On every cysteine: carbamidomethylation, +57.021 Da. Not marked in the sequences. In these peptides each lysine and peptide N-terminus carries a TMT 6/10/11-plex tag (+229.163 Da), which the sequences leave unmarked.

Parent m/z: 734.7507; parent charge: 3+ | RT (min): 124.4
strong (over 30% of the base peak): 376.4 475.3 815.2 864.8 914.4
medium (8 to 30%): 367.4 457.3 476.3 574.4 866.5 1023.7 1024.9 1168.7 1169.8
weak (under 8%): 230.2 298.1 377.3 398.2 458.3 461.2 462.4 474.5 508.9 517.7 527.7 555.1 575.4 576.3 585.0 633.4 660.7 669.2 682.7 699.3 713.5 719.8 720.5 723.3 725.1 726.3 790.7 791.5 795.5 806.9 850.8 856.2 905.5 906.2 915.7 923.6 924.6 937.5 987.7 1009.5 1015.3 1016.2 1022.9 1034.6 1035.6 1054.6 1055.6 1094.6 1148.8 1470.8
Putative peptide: QVPQLQMNPAEYVVK (99%)
Modified residues: only the fixed ones
Formula: C94[13C]8H166N22[15N]2O27S
Calculated mass: 2201.2284 Da
Mass error: +0.8 ppm
Intensity explained: 71%
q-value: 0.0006
Protein's organism: Paratrimastix pyriformis
Measured neutral mass: 2201.230 Da
Specificity: one end was not made by the enzyme
Assigned peaks:
376.4  y1
475.3  y2
574.4  y3
866.5  y5
937.5  y6
1034.6  y7
1148.8  y8
457.3  b2
795.5  b5
923.6  b6
1054.6  b7
1168.7  b8
585.0  b8++
633.4  b9++
815.2  b12++
864.8  b13++
914.4  b14++
720.5  y4-NH3
377.3  y1 13C
458.3  b2 13C
476.3  y2 13C
575.4  y3 13C
924.6  b6 13C
1035.6  y7 13C
1169.8  b8 13C

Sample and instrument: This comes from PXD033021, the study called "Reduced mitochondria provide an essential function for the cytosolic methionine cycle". Organism of origin: Paratrimastix pyriformis. Sample conditions: material: cells; tmt channels: differential centrifugation subcellular fractions (LOPIT). Digested with trypsin. Tandem mass spectra were obtained on Orbitrap Fusion by means of CID fragmentation. Fragment m/z values are accurate only to about 0.5.